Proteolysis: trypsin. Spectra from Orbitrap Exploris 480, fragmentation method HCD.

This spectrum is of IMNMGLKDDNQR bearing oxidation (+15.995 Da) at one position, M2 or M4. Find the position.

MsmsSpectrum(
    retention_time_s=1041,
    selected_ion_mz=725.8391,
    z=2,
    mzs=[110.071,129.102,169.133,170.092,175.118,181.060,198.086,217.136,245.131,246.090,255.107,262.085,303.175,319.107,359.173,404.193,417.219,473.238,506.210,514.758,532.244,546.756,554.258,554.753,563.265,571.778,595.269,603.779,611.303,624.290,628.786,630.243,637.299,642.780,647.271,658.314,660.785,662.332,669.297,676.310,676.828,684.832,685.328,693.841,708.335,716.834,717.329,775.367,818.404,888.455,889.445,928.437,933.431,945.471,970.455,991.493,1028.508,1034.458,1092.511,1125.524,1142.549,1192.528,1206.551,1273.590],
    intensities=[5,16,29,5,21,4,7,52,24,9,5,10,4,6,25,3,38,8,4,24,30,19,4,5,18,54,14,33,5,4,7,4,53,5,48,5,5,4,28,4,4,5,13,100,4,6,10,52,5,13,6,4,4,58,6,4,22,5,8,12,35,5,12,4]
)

The location is M4: IMNM(ox)GLKDDNQR. M4, not M2, is consistent with b(2) at 245.131, b(3) at 359.173 and y(10)++ at 603.779.

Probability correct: 99%
Assignments: 693.841 -> precursor-CH4SO++, 945.471 -> y(8), 571.778 -> y(10)-CH4SO++, 637.299 -> y(11)-CH4SO++, 217.136 -> a(2), 775.367 -> y(6), 647.271 -> y(5), 417.219 -> y(3), 1142.549 -> y(10)-CH4SO, 603.779 -> y(10)++, 532.244 -> y(4), 669.297 -> y(11)++, 359.173 -> b(3), 514.758 -> y(9)-CH4SO++, 245.131 -> b(2), 1028.508 -> y(9)-CH4SO, 175.118 -> y(1), 546.756 -> y(9)++, 595.269 -> y(10)-NH3++, 888.455 -> y(7), 1206.551 -> y(10), 717.329 -> precursor-NH3++, 262.085 -> int NM(ox), 246.090 -> int MN, 473.238 -> y(8)++, 1092.511 -> y(9), 319.107 -> int NM(ox)G, 716.834 -> precursor-H2O++, 660.785 -> y(11)-NH3++, 1034.458 -> b(9), 928.437 -> y(8)-NH3, 1273.590 -> y(11)-CH4SO, 676.310 -> b(6), 303.175 -> y(2), 506.210 -> b(4), 630.243 -> y(5)-NH3